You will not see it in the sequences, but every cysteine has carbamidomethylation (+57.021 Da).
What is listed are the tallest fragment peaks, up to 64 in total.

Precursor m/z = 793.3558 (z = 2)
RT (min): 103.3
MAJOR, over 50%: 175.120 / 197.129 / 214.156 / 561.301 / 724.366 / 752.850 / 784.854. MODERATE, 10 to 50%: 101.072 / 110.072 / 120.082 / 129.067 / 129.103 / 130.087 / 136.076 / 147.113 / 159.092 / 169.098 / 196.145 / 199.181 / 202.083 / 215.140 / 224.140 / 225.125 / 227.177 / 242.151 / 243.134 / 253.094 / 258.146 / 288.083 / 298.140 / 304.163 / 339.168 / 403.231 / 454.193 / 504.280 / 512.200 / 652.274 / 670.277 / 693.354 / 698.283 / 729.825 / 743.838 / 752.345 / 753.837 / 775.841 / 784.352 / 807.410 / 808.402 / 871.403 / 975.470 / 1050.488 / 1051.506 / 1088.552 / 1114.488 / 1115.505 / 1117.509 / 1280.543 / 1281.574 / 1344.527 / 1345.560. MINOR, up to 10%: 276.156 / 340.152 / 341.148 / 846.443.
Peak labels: {"175.120": "y1 +R", "304.163": "y2 +E", "403.231": "y3 +V", "504.280": "y4 +T", "561.301": "y5 +G", "724.366": "y6 +Y", "871.403": "y7 +M[+15.9949]", "242.151": "b2 +QI", "224.140": "b2-H2O", "225.125": "b2-NH3", "339.168": "b3-H2O", "340.152": "b3-NH3", "454.193": "b4-H2O", "512.200": "b5-NH3", "698.283": "b6-NH3", "101.072": "a1", "214.156": "a2", "784.352": "prec-H2O 2+", "258.146": "internal GTV", "288.083": "internal DDG", "136.076": "Imm-Y", "159.092": "Imm-W"}
Possible peptides: {"QIDDGWM[+15.9949]YGTVER": 0.99}
Modifications: oxidation on M7
Chemical formula: C68H100N18O24S
Precursor error: +5.8 ppm
Cleavages seen: 8 of 12
Organism: Homo sapiens

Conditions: Taxon: Homo sapiens. Sample conditions: method: Q Exactive, LC-MS/MS. Tandem mass spectra were obtained by HCD.